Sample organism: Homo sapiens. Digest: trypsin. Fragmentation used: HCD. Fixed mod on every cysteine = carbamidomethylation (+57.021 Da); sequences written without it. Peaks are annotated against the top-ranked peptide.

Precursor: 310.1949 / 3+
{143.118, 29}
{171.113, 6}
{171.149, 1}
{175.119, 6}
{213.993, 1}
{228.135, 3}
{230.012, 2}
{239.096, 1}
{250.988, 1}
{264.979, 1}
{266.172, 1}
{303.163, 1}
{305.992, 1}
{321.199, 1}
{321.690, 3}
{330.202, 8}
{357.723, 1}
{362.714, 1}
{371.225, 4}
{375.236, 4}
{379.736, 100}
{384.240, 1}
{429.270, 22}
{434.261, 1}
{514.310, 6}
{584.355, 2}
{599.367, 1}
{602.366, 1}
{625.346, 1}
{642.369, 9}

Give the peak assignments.
175.119 (y1 +R), 375.236 (y3 +VT), 266.172 (y4 2+ +R), 330.202 (y5 2+ +Q), 379.736 (y6 2+ +V), 429.270 (y7 2+ +V), 171.113 (b2 +AV), 514.310 (y4-NH3), 642.369 (y5-NH3), 321.199 (y5-H2O 2+), 321.690 (y5-NH3 2+), 371.225 (y6-NH3 2+), 143.118 (a2), 228.135 (internal VQ)

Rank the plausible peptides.
1. AVVQRVTR - 0.99

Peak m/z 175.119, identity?
m/z 175.119 is labelled y1, which refers to the last residue (R), charge 1+.

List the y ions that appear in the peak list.
y1, y3, y4, y5, y6 and y7.

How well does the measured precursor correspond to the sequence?
The m/z should be 310.1944 in theory, so the error is +1.6 ppm.